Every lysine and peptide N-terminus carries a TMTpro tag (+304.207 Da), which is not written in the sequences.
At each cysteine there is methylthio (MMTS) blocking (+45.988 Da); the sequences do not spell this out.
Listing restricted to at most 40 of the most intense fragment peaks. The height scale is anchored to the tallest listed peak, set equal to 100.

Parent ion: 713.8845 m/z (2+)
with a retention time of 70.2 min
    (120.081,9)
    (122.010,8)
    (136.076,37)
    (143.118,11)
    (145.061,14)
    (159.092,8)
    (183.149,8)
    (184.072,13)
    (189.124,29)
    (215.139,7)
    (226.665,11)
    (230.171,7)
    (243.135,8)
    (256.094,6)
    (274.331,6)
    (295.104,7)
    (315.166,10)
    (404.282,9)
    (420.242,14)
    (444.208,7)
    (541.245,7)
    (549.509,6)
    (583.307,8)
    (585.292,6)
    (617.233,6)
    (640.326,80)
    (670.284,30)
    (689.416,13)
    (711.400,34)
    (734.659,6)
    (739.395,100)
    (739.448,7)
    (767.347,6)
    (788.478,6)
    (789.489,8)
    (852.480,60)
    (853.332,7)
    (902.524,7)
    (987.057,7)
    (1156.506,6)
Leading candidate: DYGVLLEGSGL, 0.99
Molecular formula: C58[13C]7H104N12[15N]2O21; Precursor error: -9.2 ppm; Share of listed intensity explained: 64%; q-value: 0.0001; From protein: Thioredoxin-dependent peroxide reductase, mitochondrial (PRDX3, P30048); Location: 171-181; Organism: Homo sapiens; Precursor neutral mass: 1425.754 Da; Specificity: one end was not made by the enzyme
Matched peaks: y2 189.124, b1 420.242, b2 583.307, b3 640.326, b4 739.395, b5 852.480, y4-H2O 315.166, y5-H2O 444.208, a4 711.400, internal GS 145.061, internal LE-CO 215.139, internal LE 243.135, Y immonium 136.076

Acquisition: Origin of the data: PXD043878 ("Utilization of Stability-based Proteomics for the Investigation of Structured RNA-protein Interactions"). The sample was taken from Homo sapiens. Enzyme: trypsin. Mass spectrometer Orbitrap Exploris 480, fragmentation HCD.